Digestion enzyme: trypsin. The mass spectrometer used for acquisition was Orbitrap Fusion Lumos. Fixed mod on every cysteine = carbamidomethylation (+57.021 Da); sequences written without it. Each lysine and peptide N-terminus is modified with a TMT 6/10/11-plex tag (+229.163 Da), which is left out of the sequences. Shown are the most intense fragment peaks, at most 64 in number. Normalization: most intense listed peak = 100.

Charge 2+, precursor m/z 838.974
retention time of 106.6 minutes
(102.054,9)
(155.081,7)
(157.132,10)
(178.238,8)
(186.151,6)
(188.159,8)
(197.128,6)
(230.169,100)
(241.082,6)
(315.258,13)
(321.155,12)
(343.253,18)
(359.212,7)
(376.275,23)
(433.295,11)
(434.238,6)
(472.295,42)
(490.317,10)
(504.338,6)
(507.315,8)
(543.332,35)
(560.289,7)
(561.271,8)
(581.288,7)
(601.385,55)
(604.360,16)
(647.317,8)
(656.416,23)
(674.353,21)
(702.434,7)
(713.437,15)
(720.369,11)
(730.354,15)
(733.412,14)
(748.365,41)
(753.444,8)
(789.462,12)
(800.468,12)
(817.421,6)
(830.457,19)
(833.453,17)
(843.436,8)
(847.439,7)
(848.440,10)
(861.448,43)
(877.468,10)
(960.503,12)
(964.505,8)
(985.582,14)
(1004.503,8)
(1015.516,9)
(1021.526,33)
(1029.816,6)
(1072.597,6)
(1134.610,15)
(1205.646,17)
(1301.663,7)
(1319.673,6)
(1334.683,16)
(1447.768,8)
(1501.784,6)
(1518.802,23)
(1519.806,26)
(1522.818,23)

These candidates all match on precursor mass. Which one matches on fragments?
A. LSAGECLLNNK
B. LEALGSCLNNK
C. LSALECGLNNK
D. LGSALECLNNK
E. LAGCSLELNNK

Pick B, LEALGSCLNNK.

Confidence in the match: 99%
Labelled peaks: 376.275 = y1 +K | 490.317 = y2 +N | 604.360 = y3 +N | 877.468 = y5 +CL | 964.505 = y6 +S | 1021.526 = y7 +G | 1134.610 = y8 +L | 1205.646 = y9 +A | 1334.683 = y10 +E | 343.253 = b1 +L | 472.295 = b2 +E | 543.332 = b3 +A | 656.416 = b4 +L | 713.437 = b5 +G | 800.468 = b6 +S | 960.503 = b7 +C | 1301.663 = b10 +LNN | 1004.503 = y7-NH3 | 315.258 = a1 | 830.457 = parent-NH3²⁺ | 102.054 = imm(E) | 230.169 = intact tag